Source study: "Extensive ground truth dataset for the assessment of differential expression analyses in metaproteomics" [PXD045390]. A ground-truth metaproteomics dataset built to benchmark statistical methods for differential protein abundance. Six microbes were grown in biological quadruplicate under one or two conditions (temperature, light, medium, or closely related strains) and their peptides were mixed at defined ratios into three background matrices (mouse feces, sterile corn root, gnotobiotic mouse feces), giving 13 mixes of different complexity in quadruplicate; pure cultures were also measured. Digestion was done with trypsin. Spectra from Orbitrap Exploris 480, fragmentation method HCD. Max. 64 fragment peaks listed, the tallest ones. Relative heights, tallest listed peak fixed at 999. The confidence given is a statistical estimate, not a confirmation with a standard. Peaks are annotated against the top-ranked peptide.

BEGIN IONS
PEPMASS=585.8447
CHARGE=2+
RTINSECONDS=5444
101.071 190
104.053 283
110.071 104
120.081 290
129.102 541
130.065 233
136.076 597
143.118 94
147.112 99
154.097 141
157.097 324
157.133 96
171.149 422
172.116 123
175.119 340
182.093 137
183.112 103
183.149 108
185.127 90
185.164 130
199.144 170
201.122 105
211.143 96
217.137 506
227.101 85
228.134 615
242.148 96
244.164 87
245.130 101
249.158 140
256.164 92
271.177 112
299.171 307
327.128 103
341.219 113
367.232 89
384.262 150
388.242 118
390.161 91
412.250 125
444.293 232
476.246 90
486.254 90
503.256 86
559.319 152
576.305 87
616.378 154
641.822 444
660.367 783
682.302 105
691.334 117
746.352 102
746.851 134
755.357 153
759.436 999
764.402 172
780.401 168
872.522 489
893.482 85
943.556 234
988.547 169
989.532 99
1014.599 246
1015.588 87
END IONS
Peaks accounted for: {"129.102": "a2", "157.097": "b2", "157.133": "AL-CO internal", "175.119": "y1", "183.112": "VT-H2O internal", "185.127": "AL internal", "201.122": "VT internal", "228.134": "b3", "242.148": "VAA internal", "256.164": "AAL internal", "271.177": "y2-NH3", "299.171": "b4", "444.293": "y4", "559.319": "y5", "660.367": "y6", "759.436": "y7", "872.522": "y8", "943.556": "y9", "1014.599": "y10"}
Best hit: GVAALVTDGVIR (very strong)
PTMs: none
Molecular formula: C51H91N15O16
Theoretical neutral mass: 1169.6768 Da
Error: -1.7 ppm
Share of listed intensity explained: 45%
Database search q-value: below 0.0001
Measured neutral mass: 1169.675 Da
Residues whose order the peaks leave open: G1-V2, G9-I11